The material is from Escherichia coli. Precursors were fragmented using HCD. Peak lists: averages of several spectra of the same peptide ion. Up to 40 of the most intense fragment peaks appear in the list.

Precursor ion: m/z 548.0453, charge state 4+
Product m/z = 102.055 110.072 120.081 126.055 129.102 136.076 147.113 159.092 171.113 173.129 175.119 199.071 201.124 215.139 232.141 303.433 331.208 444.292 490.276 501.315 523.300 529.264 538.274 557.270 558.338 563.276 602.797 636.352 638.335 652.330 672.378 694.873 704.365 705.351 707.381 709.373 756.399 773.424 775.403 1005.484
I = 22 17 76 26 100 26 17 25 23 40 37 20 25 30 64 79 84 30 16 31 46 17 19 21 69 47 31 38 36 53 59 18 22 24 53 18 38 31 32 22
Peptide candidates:
1. KLM[Oxidation]DSIAKGDEVLTNGGLVGR (firm, 99%)
Chemical formula: C92H161N27O32S
Calculated monoisotopic mass: 2188.1522 Da
Explained intensity: 50%
Source protein: Sec translocon accessory complex subunit YajC (yajC, P0ADZ7)
Protein positions: 51-71
Stretches of unproven order: K1-I6, K8-D10
Assignments: 331.208 (y3) | 558.338 (y6) | 232.141 (y2) | 672.378 (y7) | 652.330 (b12++) | 173.129 (int SI-CO) | 756.399 (y8-NH3) | 175.119 (y1) | 775.403 (b7) | 501.315 (y5) | 773.424 (y8) | 602.797 (b11++) | 215.139 (int LT) | 444.292 (y4) | 201.124 (int SI) | 171.113 (int GL) | 704.365 (b6) | 102.055 (E immonium) | 538.274 (b10++)